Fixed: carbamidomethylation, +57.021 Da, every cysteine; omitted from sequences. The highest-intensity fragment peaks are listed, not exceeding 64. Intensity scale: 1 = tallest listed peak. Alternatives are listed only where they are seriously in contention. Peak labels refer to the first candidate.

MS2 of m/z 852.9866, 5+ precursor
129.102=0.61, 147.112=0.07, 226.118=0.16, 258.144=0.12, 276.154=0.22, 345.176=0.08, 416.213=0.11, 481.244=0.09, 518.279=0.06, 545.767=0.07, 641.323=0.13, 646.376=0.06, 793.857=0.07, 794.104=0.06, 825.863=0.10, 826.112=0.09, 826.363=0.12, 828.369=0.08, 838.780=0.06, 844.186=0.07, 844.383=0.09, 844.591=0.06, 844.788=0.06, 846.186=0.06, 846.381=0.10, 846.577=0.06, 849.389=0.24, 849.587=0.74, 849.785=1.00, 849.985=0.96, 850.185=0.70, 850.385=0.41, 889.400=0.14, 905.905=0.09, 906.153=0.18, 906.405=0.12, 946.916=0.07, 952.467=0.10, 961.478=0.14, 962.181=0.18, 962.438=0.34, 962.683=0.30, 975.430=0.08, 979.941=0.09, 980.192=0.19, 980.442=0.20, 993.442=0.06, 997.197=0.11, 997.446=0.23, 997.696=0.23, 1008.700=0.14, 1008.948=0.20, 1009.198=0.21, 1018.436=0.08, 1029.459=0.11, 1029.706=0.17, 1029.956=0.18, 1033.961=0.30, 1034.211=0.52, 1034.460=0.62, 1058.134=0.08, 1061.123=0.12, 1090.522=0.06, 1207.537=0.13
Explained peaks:
- y1 +K, 147.112
- y2 +E, 276.154
- y4 +LE, 518.279
- y5 +K, 646.376
- y8 +GEE, 961.478
- y8++, 481.244
- y9 +E, 1090.522
- y9++, 545.767
- y15++, 889.400
- y16++ +D, 946.916
- y26+++, 1061.123
- y30+++, 1207.537
- b3 +KTD, 345.176
- b4 +A, 416.213
- b6 +PQ, 641.323
- b9 +PDV, 952.467
- y1-H2O, 129.102
- y2-H2O, 258.144
- p-H2O^5, 849.389
- p-NH3^5, 849.587
- p-NH3^5 iso1, 849.785
- p-NH3^5 iso2, 849.985
- p-NH3^5 iso3, 850.185
Match: KTDAPQPDVKEEEEEKEEEKDKGDEEEEGEEKLEEK
How sure: 90%
Alternatives: none
Chemical formula: C175H278N44O79 | Precursor error: -2.9 ppm | Bonds covered: 13 of 35 | Protein match: Calnexin (CANX, P27824)

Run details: The biological source of the sample is Homo sapiens. Proteolysis was carried out with trypsin. Fragmentation by HCD.